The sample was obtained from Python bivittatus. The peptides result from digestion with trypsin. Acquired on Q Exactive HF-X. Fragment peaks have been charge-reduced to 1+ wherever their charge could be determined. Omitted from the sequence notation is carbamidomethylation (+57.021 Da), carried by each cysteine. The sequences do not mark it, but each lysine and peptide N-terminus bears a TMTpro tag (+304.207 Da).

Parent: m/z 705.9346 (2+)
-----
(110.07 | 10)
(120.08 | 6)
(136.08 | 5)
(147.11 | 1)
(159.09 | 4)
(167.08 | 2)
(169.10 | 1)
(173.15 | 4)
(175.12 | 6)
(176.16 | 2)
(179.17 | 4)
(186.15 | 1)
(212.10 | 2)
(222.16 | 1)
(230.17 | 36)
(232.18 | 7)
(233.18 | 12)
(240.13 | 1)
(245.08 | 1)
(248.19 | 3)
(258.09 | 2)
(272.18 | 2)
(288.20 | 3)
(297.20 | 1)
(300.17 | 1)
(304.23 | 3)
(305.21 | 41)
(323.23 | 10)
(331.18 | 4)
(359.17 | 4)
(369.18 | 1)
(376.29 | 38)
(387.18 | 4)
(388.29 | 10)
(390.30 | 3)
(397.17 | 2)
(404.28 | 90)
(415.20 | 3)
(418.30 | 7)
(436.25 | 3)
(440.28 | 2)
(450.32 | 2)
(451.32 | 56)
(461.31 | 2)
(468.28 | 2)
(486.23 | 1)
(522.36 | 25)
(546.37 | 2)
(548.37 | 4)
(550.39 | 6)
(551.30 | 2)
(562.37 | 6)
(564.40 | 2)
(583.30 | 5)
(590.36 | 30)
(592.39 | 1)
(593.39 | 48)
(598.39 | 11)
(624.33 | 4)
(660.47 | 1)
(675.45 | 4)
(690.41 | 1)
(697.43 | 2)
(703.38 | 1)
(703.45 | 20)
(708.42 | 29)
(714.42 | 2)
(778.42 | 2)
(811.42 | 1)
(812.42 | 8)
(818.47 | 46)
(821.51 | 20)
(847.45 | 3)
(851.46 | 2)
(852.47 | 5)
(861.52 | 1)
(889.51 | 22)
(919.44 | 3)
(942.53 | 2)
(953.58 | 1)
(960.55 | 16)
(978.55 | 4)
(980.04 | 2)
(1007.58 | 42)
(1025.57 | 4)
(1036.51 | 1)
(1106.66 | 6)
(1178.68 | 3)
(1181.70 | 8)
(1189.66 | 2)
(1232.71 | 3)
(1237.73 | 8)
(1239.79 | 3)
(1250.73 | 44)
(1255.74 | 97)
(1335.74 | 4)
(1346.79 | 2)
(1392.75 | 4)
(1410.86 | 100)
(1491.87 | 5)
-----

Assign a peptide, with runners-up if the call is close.
VWLDAAK 99%

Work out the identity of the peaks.
159.09 -> imm(W), 272.18 -> internal-WL-CO, 300.17 -> internal-WL, 305.21 -> cleaved tag, 376.29 -> a_1, 404.28 -> b_1, 415.20 -> internal-WLD, 451.32 -> y_1, 486.23 -> internal-WLDA, 522.36 -> y_2, 562.37 -> a_2, 590.36 -> b_2, 593.39 -> y_3, 675.45 -> a_3, 690.41 -> y_4-H2O, 703.45 -> b_3, 708.42 -> y_4, 818.47 -> b_4, 821.51 -> y_5, 861.52 -> a_5, 889.51 -> b_5, 942.53 -> b_6-H2O, 960.55 -> b_6, 1007.58 -> y_6, 1410.86 -> p